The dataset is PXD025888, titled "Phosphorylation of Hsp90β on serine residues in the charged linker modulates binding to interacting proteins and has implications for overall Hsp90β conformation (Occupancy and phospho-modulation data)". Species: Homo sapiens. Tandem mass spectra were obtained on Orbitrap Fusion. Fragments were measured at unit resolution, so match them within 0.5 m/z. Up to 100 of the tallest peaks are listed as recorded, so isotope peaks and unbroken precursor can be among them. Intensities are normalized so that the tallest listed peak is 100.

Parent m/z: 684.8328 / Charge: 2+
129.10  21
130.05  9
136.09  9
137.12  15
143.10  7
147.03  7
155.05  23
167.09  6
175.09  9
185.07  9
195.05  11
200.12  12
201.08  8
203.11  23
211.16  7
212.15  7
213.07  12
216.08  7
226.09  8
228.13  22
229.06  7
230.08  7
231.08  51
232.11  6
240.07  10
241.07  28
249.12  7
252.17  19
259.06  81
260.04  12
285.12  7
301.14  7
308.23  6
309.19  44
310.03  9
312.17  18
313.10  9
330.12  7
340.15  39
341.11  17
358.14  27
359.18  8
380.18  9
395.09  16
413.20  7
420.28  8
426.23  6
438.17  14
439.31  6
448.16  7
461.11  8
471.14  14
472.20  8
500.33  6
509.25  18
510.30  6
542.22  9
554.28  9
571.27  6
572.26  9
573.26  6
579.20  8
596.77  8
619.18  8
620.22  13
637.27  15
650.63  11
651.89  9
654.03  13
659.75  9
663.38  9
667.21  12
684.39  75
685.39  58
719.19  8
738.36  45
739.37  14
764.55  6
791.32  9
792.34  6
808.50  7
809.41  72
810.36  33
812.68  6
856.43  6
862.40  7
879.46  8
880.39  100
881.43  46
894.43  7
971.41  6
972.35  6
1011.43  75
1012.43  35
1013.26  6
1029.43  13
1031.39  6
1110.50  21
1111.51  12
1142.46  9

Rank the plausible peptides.
EEVMAATQAEGPK(+8) (confidence 0.99)

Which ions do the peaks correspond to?
- y1-H2O, 137.12
- y1, 155.05
- a2, 231.08
- b2-H2O, 241.07
- y2, 252.17
- b2, 259.06
- y3, 309.19
- a3, 330.12
- b3-H2O, 340.15
- b3, 358.14
- b3 13C, 359.18
- y4, 438.17
- a4, 461.11
- b4-H2O, 471.14
- y5, 509.25
- y5 13C, 510.30
- b5-H2O, 542.22
- y12^2+ or y6-NH3, 620.22
- y6, 637.27
- y7, 738.36
- y7 13C, 739.37
- y8, 809.41
- y8 13C, 810.36
- y9-H2O, 862.40
- y9, 880.39
- y9 13C, 881.43
- y10, 1011.43
- y10 13C, 1012.43
- y11, 1110.50
- y11 13C, 1111.51